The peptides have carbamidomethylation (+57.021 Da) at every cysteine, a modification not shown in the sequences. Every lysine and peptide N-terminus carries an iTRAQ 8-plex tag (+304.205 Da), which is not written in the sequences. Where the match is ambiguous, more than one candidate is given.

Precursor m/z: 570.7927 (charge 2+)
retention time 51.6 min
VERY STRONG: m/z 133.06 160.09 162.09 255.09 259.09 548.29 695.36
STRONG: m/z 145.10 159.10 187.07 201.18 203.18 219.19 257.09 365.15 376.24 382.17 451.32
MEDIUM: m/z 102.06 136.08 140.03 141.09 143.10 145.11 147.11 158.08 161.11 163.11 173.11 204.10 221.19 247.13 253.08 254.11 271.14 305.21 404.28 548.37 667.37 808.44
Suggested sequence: AGDFLEAN (confidence 0.99)
Modified residues: only the fixed ones | Elemental formula: C43[13C]7H77N12[15N]O17 | Calculated monoisotopic mass: 1139.5766 Da | Error: -5.0 ppm | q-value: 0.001 | From protein: Complement C3 (C3, P01024) | Position in protein: 1172-1179 | Neutral mass: 1139.571 Da | Termini: one end was not made by the enzyme | Stretches of unproven order: G2-D3
Annotation: 102.06 = immonium E | 133.06 = y1 | 187.07 = y2-NH3 | 204.10 = y2 | 305.21 = tag ion | 376.24 = b1 | 548.29 = b3 | 667.37 = a4 | 695.36 = b4 | 808.44 = b5

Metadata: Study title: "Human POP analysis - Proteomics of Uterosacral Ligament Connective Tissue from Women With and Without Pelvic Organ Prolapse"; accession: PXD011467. Species: Homo sapiens. Digested with trypsin. MS instrument: Q Exactive.